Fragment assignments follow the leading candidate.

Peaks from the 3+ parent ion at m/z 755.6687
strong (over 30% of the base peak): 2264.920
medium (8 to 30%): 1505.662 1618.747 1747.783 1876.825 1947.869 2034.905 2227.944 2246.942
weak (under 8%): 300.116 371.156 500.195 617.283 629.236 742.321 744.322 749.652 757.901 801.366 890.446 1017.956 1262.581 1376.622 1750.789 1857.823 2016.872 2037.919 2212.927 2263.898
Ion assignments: 1747.783 y15, 1618.747 y14, 2034.905 y18, 1505.662 y13, 1876.825 y16, 1947.869 y17, 500.195 b5-H2O, 1376.622 y12, 629.236 b6-H2O, 744.322 y13-H2O 2+, 742.321 b7-H2O, 1262.581 y11, 2016.872 y18-H2O, 1017.956 y18 2+, 890.446 y8, 371.156 b4-H2O, 801.366 y14-NH3 2+, 300.116 b3-H2O
Rank 1: ETSAEELENENEAQKDEATK [90%]
Formula: C90H145N25O43
Monoisotopic mass: 2263.9928 Da
Mass error: -3.8 ppm
Matched intensity: 47%
Backbone bonds with an ion: 9 of 19
Taxon: Periconia digitata
Order not fixed by the main ion series: E1-T2, E10-E12, A13-K20

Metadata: The analysed material came from Periconia digitata. Experimental condition: strain: Y3 (CNCM I-4278); material: mycelium. Digestion protease: trypsin. Note that the instrument was timsTOF Pro.